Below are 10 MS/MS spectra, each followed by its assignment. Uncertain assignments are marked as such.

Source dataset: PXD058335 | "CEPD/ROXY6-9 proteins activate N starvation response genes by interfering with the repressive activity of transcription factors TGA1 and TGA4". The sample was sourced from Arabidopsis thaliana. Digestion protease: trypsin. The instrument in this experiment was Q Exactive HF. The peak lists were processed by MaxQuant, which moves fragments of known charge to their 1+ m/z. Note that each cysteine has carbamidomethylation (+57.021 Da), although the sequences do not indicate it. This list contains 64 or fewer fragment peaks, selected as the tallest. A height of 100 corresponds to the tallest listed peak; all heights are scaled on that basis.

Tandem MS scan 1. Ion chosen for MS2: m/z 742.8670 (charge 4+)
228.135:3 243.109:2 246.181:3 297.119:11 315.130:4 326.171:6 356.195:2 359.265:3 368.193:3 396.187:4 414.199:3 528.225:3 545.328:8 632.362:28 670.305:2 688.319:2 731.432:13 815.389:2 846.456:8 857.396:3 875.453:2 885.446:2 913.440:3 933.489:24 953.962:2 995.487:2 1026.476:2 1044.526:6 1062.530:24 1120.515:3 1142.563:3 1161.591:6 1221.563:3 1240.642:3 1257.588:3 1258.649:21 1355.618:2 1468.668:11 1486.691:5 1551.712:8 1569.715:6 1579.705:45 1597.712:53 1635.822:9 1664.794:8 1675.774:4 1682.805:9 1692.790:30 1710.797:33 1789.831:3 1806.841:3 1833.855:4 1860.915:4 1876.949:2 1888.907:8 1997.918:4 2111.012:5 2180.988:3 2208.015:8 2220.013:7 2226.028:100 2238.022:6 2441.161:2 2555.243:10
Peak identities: 228.135 = int QV, 243.109 = int GGQ, 246.181 = y2+, 297.119 = b3-H2O+, 315.130 = b3+, 326.171 = int PVE, 356.195 = int QLGG, 359.265 = y3+, 396.187 = b4-H2O+, 414.199 = b4+, 545.328 = y5+, 632.362 = y6+, 731.432 = y7+, 846.456 = y8+, 933.489 = y9+, 1044.526 = y10-H2O+, 1062.530 = y10+, 1161.591 = y11+, 1240.642 = y12-H2O+, 1258.649 = y12+, 1355.618 = b11+, 1579.705 = b14-H2O+, 1597.712 = b14+, 1682.805 = a15+, 1692.790 = b15-H2O+, 1710.797 = b15+, 1789.831 = b16-H2O+, 1888.907 = b17-H2O+, 2220.013 = b20-H2O+, 2238.022 = b20+, 2555.243 = y23+
Top hit: EGQVLCYIEQLGGQIPVESDVSGEIVK plus a sodium ion in place of a proton (+21.982 Da), site not determined - very likely, 90%
Neutral mass: 2967.439 Da

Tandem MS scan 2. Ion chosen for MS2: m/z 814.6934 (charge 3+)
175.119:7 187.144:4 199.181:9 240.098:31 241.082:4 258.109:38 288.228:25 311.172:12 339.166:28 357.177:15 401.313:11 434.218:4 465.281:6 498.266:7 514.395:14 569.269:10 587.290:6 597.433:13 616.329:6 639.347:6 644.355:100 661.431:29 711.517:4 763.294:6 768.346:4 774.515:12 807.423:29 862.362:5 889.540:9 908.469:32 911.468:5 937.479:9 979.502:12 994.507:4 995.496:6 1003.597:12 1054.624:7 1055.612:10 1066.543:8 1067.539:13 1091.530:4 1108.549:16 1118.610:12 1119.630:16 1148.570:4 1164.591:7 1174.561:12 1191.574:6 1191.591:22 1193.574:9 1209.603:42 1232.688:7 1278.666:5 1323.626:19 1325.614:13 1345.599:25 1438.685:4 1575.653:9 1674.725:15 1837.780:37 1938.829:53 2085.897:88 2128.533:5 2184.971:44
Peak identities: 175.119 = y1+, 240.098 = b2-H2O+, 241.082 = b2-NH3+, 258.109 = b2+, 339.166 = b3-H2O+, 357.177 = b3+, 434.218 = y3+, 587.290 = b5-H2O+, 644.355 = y5+, 768.346 = b6+, 807.423 = y6+, 908.469 = y7+, 979.502 = y8+, 1066.543 = y9+, 1323.626 = y11+, 1575.653 = y13+, 1674.725 = y14+, 1837.780 = y15+, 1938.829 = y16+, 2085.897 = y17+, 2184.971 = y18+
Top hit: EQVFTYVDDPCSATYPLMQR plus a sodium ion in place of a proton (+21.982 Da), site not determined - very likely, 90%
Neutral mass: 2441.058 Da

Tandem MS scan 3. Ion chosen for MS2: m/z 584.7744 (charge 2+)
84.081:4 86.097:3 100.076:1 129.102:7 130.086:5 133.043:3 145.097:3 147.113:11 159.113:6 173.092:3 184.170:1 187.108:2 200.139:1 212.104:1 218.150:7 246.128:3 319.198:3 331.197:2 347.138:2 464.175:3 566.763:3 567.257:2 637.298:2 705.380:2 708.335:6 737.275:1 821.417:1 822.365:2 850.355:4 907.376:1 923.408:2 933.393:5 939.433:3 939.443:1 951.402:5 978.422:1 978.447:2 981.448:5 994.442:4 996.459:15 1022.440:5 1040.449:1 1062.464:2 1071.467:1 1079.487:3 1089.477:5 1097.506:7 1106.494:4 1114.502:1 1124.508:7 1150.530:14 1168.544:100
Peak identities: 84.081 = Imm-K-NH3, 86.097 = Imm-L/I, 129.102 = y1-H2O+, 130.086 = y1-NH3+, 145.097 = a2+, 147.113 = y1+, 173.092 = b2+, 200.139 = y2-H2O+, 212.104 = b3-H2O+, 218.150 = y2+, 319.198 = y3+, 464.175 = b5+, 705.380 = y7+, 737.275 = b8+, 822.365 = a9+, 850.355 = b9+, 923.408 = a10+, 933.393 = b10-H2O+, 939.443 = y9+, 951.402 = b10+, 978.447 = y10-H2O+, 994.442 = a11+, 996.459 = y10+, 1022.440 = b11+, 1097.506 = y11+, 1168.544 = p+
Top hit: ATGPDGESLTAK, carrying a sodium ion in place of a proton (+21.982 Da) at an undetermined site - very likely, 90%
Neutral mass: 1167.534 Da

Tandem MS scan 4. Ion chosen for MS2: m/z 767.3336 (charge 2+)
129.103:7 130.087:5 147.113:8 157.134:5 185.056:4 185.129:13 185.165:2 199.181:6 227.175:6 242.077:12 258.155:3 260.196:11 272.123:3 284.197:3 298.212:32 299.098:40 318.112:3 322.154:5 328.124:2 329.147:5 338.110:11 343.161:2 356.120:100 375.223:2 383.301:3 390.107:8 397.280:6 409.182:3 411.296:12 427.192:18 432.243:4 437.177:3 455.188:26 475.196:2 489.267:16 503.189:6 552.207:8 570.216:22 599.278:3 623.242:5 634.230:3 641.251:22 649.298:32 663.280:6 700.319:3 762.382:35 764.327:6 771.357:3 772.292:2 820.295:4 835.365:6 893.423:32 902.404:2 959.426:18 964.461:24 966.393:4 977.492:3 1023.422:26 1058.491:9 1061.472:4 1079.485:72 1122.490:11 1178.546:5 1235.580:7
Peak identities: 129.103 = y1-H2O+, 130.087 = y1-NH3+, 147.113 = y1+, 185.056 = b2+, 242.077 = b3+, 260.196 = y2+, 272.123 = int GVD, 299.098 = b4+, 318.112 = int DAM, 328.124 = a5+, 329.147 = int GGVD, 338.110 = b5-H2O+, 343.161 = int GVDA, 356.120 = b5+, 375.223 = y3+, 390.107 = int CGGD, 427.192 = a6+, 432.243 = y4+, 437.177 = b6-H2O+, 455.188 = b6+, 489.267 = y5+, 552.207 = b7-H2O+, 570.216 = b7+, 623.242 = b8-H2O+, 641.251 = b8+, 649.298 = y6+, 762.382 = y7+, 772.292 = b9+, 893.423 = y8+, 964.461 = y9+, 1061.472 = y10-H2O+, 1079.485 = y10+, 1178.546 = y11+, 1235.580 = y12+
Top hit: SN(-nh3)GGGVDAMLCGGDIK - likely, 75%
Neutral mass: 1532.653 Da

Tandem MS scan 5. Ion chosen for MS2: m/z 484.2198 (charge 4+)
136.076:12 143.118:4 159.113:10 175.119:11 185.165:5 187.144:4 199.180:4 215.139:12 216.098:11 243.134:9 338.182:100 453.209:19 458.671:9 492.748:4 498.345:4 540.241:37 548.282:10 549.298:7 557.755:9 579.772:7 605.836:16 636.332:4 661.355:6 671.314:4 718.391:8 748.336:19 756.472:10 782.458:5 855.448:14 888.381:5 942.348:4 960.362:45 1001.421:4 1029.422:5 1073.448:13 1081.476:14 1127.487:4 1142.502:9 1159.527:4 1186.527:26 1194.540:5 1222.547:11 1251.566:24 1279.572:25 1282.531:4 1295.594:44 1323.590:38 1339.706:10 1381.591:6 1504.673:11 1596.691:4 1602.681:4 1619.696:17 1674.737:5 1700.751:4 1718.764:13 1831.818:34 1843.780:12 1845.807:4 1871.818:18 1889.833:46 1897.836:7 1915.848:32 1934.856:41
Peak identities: 136.076 = Imm-Y, 175.119 = y1+, 187.144 = int TI-CO, 215.139 = int TI, 216.098 = b2+, 338.182 = y2+, 453.209 = y3+, 540.241 = y4+, 671.314 = y11++, 748.336 = y6+, 942.348 = b8-H2O+, 960.362 = b8+, 1073.448 = b9+, 1127.487 = y9+, 1186.527 = b10+, 1222.547 = y10-H2O+, 1295.594 = a11+, 1323.590 = b11+, 1504.673 = y12+, 1596.691 = b14+, 1602.681 = y13-NH3+, 1619.696 = y13+, 1700.751 = y14-H2O+, 1718.764 = y14+
Top hit: TNVDYTIDLLHASDYR, carrying a calcium ion in place of two protons (+37.947 Da) at an undetermined site - very likely, 90%
Neutral mass: 1932.850 Da

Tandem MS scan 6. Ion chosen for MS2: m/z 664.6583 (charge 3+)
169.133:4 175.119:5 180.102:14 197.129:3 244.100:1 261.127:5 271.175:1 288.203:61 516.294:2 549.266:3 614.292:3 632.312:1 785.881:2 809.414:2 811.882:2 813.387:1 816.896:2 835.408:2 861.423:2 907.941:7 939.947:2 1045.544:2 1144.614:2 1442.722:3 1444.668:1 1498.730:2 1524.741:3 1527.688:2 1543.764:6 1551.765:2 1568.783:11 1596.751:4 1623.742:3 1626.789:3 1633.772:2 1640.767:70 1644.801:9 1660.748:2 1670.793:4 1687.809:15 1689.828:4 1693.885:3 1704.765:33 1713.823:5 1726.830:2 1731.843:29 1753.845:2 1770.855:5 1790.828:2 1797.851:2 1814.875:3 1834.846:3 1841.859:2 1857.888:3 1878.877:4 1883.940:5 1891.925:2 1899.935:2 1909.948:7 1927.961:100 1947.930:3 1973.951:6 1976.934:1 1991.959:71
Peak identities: -
Top hit: unidentified
Neutral mass: 1990.953 Da

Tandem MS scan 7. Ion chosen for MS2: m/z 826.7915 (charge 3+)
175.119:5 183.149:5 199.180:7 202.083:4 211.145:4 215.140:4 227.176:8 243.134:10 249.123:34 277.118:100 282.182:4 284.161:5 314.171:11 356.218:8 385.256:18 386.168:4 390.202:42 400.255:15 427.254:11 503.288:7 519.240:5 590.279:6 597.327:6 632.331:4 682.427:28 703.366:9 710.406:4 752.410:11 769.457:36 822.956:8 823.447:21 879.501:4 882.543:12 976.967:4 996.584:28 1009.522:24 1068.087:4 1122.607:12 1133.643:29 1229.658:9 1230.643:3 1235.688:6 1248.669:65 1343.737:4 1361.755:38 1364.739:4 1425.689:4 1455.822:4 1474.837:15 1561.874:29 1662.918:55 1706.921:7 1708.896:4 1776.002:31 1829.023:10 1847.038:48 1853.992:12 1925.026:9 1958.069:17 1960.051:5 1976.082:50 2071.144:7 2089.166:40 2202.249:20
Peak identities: 175.119 = y1+, 183.149 = int LP-CO, 199.180 = int IL-CO, 211.145 = int LP, 215.140 = int IT, 227.176 = int IL, 243.134 = int EI, 249.123 = a2+, 277.118 = b2+, 314.171 = int LEA, 356.218 = int EIL, 385.256 = y3+, 390.202 = b3+, 427.254 = int ILEA, 503.288 = b4+, 632.331 = b5+, 682.427 = y6+, 703.366 = b6+, 769.457 = y7+, 822.956 = y15-H2O++, 823.447 = y15-NH3++, 879.501 = y16-H2O++, 882.543 = y8+, 996.584 = y9+, 1133.643 = y10+, 1248.669 = y11+, 1343.737 = y12-H2O+, 1361.755 = y12+, 1474.837 = y13+, 1561.874 = y14+, 1662.918 = y15+, 1776.002 = y16+, 1829.023 = y17-H2O+, 1847.038 = y17+, 1958.069 = y18-H2O+, 1976.082 = y18+, 2071.144 = y19-H2O+, 2089.166 = y19+, 2202.249 = y20+
Top hit: FEILEAITSLLN(deam)HNISPSLPLR - near certain, 99%
PTMs: deamidation on N12; Mass error: -0.1 ppm; Explained intensity: 83%; Neutral mass: 2477.353 Da; Order not fixed by the main ion series: F1-E2, P17-L19, P20-L21

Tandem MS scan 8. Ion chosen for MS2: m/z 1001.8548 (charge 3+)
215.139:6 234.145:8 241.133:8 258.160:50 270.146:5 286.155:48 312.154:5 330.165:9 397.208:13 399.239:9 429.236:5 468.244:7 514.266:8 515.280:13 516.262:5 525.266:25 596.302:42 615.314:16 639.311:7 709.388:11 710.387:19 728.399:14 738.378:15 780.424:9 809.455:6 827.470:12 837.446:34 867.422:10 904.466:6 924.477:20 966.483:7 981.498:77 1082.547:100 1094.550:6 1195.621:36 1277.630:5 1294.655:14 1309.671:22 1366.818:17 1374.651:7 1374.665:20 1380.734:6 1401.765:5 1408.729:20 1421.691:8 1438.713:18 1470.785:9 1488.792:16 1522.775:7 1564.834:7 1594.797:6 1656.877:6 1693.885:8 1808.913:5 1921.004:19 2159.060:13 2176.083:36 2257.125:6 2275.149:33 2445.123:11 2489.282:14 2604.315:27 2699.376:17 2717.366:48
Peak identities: -
Top hit: no peptide assigned
Neutral mass: 3002.543 Da

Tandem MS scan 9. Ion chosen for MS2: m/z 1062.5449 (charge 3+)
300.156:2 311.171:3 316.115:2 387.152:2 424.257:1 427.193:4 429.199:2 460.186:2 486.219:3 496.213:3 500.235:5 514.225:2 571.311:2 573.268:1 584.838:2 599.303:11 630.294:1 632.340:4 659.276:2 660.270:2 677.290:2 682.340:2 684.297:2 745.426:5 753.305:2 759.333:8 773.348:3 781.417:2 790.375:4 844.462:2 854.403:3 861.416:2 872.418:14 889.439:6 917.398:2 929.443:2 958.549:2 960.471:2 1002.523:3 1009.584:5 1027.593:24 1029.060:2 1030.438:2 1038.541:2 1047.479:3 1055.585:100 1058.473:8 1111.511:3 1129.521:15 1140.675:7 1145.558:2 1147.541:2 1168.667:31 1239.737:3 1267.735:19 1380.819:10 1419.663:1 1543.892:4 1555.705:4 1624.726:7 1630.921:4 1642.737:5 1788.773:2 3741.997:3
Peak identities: 300.156 = b3+, 311.171 = int PNV, 316.115 = int ADE, 387.152 = int ADEA, 424.257 = int VIPN, 427.193 = int PSNQ, 429.199 = b4+, 460.186 = int EAVC, 500.235 = b5+, 514.225 = int PSNQS, 571.311 = a6+, 584.838 = y11++, 599.303 = b6+, 632.340 = y6+, 677.290 = int PSNQSY, 745.426 = y7+, 759.333 = b7+, 854.403 = b8-H2O+, 872.418 = b8+, 929.443 = b9+, 1029.060 = y19++, 1055.585 = y10+, 1058.473 = b10+, 1111.511 = b11-H2O+, 1129.521 = b11+, 1168.667 = y11+, 1267.735 = y12+, 1380.819 = y13+, 1543.892 = y14+, 1555.705 = b15+, 1624.726 = b16-H2O+, 1630.921 = y15+, 1642.737 = b16+, 1788.773 = b17-NH3+
Top hit: LADEAVCIGEAPSNQSYLVIPNVLS(fo)AAISR - toss-up, 45%; or LADEAVCIGEAPSNQSYLVIPNVLSAAIS(fo)R - toss-up, 40%
Neutral mass: 3184.613 Da

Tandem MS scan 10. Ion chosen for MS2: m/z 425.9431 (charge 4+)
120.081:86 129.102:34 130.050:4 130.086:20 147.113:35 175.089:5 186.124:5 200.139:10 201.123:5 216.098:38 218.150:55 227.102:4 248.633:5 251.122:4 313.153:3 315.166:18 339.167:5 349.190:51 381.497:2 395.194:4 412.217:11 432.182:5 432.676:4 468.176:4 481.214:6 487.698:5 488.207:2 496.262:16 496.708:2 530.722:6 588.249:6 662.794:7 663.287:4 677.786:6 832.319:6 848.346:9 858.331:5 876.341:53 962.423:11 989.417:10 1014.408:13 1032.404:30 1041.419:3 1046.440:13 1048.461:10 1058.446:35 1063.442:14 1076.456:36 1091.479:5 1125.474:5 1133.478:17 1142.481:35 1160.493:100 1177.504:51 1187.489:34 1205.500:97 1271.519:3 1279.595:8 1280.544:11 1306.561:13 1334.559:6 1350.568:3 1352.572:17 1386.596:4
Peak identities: 120.081 = Imm-F, 129.102 = y1-H2O+, 130.086 = y1-NH3+, 147.113 = y1+, 200.139 = y2-H2O+, 201.123 = y2-NH3+, 216.098 = b2+, 218.150 = y2+, 227.102 = int PE, 248.633 = y4++, 313.153 = y5++, 315.166 = b3+, 349.190 = y3+, 395.194 = b4-NH3+, 412.217 = b4+, 487.698 = y8-H2O++, 496.262 = y4+, 496.708 = y8++, 848.346 = a8+, 858.331 = b8-H2O+, 876.341 = b8+, 989.417 = b9+, 1048.461 = a10+, 1058.446 = b10-H2O+, 1063.442 = y9+, 1076.456 = b10+, 1142.481 = y10-H2O+, 1160.493 = y10+, 1177.504 = a11+, 1187.489 = b11-H2O+, 1205.500 = b11+, 1271.519 = y11-H2O+, 1334.559 = b12-H2O+, 1352.572 = b12+, 1386.596 = y12+
Top hit: TNVPEPAELSEFMAK and a calcium ion in place of two protons (+37.947 Da), position not fixed by the fragments - very likely, 90%
Neutral mass: 1699.743 Da